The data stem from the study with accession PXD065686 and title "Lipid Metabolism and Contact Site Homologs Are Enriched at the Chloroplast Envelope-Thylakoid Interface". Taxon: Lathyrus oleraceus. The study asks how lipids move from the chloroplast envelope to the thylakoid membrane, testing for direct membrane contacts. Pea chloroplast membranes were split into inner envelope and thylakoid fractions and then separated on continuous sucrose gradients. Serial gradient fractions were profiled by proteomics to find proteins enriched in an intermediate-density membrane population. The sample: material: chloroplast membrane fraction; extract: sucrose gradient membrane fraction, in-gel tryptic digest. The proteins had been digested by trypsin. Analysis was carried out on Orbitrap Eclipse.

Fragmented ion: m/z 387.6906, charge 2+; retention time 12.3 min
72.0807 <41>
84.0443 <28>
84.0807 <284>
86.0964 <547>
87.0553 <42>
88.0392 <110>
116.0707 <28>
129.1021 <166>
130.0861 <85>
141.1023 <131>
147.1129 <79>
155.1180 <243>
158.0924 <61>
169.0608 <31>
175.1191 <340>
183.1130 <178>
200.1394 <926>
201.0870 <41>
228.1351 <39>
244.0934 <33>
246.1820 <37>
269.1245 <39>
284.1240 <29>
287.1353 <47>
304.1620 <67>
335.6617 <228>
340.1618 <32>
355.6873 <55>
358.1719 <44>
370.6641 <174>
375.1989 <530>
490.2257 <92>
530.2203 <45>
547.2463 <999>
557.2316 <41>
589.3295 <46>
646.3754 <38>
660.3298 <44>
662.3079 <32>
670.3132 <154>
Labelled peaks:
- 84.0443: immonium E-H2O
- 86.0964: immonium L/I
- 87.0553: a1
- 88.0392: immonium D
- 158.0924: y1-NH3
- 175.1191: y1
- 200.1394: a2
- 201.0870: AE internal
- 228.1351: b2
- 244.0934: GDA internal
- 287.1353: y2-NH3
- 304.1620: y2
- 358.1719: y3-NH3
- 375.1989: y3
- 490.2257: y4
- 530.2203: y5-NH3
- 547.2463: y5
- 660.3298: y6
Putative peptide: NIGDAER (high)
Formula: C30H51N11O13; Precursor mass error: -0.2 ppm; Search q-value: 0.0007; Protein's organism: Pisum sativum; Neutral mass: 773.367 Da